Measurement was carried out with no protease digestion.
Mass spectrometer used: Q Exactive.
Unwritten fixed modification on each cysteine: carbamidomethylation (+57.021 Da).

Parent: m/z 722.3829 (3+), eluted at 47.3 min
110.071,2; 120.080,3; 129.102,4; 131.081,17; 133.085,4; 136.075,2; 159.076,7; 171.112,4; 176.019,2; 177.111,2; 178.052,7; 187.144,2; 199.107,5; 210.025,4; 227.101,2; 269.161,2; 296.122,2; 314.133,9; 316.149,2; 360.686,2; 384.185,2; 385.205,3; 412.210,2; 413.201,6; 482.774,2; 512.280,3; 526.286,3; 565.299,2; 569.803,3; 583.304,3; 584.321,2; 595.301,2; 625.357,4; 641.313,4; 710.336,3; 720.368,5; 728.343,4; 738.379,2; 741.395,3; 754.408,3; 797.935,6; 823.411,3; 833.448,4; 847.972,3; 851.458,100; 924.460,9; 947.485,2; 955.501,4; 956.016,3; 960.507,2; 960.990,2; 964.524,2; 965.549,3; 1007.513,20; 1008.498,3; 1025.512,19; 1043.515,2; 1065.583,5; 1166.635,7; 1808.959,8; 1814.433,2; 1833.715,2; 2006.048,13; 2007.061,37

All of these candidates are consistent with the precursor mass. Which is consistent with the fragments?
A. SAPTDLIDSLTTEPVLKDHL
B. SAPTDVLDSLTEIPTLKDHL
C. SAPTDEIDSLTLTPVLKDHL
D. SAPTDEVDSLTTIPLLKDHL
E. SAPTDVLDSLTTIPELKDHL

Option: E; peptide: SAPTDVLDSLTTIPELKDHL. Matching b and y ions: 9 for A, 12 for B, 8 for C, 8 for D and 15 for E.

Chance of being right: 0.99
Annotation: imm(H) 110.071, a2 131.081, b2 159.076, internal PT-CO 171.112, internal PT 199.107, internal PE 227.101, y2 269.161, internal PTD-H2O 296.122, internal PTD 314.133, internal TDV 316.149, y3 384.185, internal PTDV 413.201, y8++ 482.774, y4 512.280, internal PTDVL 526.286, internal PELKD 583.304, y5 625.357, internal PTDVLD 641.313, internal PELKDH 720.368, y13++ 741.395, y6 754.408, y14++ 797.935, y7-H2O 833.448, y7 851.458, y17++ 955.501, y9 1065.583, y10 1166.635, y16 1808.959, y18 2007.061